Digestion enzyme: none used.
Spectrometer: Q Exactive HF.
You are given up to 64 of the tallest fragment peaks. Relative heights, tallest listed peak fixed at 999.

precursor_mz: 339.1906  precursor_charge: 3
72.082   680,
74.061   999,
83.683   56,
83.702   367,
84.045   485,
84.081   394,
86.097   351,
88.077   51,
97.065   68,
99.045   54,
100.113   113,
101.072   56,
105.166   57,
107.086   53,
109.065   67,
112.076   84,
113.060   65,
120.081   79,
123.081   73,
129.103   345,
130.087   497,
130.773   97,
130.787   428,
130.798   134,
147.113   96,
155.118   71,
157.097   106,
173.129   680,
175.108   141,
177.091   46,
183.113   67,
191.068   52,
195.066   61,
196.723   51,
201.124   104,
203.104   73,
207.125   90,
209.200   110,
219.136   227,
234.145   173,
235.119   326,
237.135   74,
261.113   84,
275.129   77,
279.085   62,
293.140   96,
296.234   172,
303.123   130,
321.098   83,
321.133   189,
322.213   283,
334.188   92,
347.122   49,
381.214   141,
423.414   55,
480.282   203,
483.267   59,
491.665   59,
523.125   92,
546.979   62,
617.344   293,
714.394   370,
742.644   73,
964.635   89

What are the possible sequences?
TTVPHVFSK
How sure: 99%
Also possible: none

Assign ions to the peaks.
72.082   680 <imm(V)>,
74.061   999 <y(1)++>,
83.683   56 <n/a>,
83.702   367 <n/a>,
84.045   485 <n/a>,
84.081   394 <imm(K-NH3)>,
86.097   351 <n/a>,
88.077   51 <n/a>,
97.065   68 <n/a>,
99.045   54 <n/a>,
100.113   113 <n/a>,
101.072   56 <n/a>,
105.166   57 <n/a>,
107.086   53 <n/a>,
109.065   67 <n/a>,
112.076   84 <n/a>,
113.060   65 <n/a>,
120.081   79 <imm(F)>,
123.081   73 <n/a>,
129.103   345 <y(1)-H2O>,
130.087   497 <y(1)-NH3>,
130.773   97 <n/a>,
130.787   428 <n/a>,
130.798   134 <n/a>,
147.113   96 <y(1)>,
155.118   71 <n/a>,
157.097   106 <n/a>,
173.129   680 <n/a>,
175.108   141 <a(2)>,
177.091   46 <n/a>,
183.113   67 <n/a>,
191.068   52 <n/a>,
195.066   61 <n/a>,
196.723   51 <n/a>,
201.124   104 <n/a>,
203.104   73 <b(2)>,
207.125   90 <n/a>,
209.200   110 <n/a>,
219.136   227 <n/a>,
234.145   173 <y(2)>,
235.119   326 <n/a>,
237.135   74 <n/a>,
261.113   84 <n/a>,
275.129   77 <n/a>,
279.085   62 <n/a>,
293.140   96 <n/a>,
296.234   172 <n/a>,
303.123   130 <n/a>,
321.098   83 <n/a>,
321.133   189 <n/a>,
322.213   283 <n/a>,
334.188   92 <internal VPH>,
347.122   49 <n/a>,
381.214   141 <y(3)>,
423.414   55 <n/a>,
480.282   203 <y(4)>,
483.267   59 <n/a>,
491.665   59 <n/a>,
523.125   92 <n/a>,
546.979   62 <n/a>,
617.344   293 <y(5)>,
714.394   370 <y(6)>,
742.644   73 <n/a>,
964.635   89 <n/a>